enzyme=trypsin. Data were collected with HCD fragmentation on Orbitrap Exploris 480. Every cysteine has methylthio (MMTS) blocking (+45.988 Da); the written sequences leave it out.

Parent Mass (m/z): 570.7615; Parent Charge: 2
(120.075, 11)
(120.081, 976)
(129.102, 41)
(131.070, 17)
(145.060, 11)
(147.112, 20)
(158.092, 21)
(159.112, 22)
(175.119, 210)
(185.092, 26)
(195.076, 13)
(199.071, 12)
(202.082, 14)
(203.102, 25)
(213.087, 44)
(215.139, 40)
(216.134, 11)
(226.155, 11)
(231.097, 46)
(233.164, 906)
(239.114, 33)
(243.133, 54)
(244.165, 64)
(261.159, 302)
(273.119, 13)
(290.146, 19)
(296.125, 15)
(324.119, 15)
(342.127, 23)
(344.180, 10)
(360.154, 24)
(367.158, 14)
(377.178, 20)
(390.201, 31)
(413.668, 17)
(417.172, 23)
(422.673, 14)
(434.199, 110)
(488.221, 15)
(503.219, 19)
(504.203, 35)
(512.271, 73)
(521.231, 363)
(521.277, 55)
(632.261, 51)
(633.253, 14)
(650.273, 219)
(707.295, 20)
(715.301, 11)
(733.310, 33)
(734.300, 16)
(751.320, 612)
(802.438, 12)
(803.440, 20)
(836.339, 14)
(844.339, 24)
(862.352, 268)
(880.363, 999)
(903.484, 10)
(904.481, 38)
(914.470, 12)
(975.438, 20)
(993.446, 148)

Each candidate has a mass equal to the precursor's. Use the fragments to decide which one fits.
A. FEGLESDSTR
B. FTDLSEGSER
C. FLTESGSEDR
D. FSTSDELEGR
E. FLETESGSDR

E - FLETESGSDR. The matched b and y ions number 2 for A, 2 for B, 6 for C, 2 for D and 11 for E.

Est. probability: 99%
Explained peaks: imm. F 120.08, SG internal 145.06, y1-NH3 158.09, y1 175.12, ET-CO internal 203.10, ET-H2O internal 213.09, LE-CO internal 215.14, ET internal 231.10, a2 233.16, LE internal 243.13, b2 261.16, y2-NH3 273.12, y2 290.15, LET internal 344.18, y3-NH3 360.15, y7-H2O++ 367.16, y3 377.18, b3 390.20, y4-NH3 417.17, y4 434.20, y9-H2O++ 488.22, y5-H2O 503.22, y5-NH3 504.20, y5 521.23, y6-H2O 632.26, y6 650.27, y7-H2O 733.31, y7-NH3 734.30, y7 751.32, y8-H2O 862.35, y8 880.36, y9-H2O 975.44, y9 993.45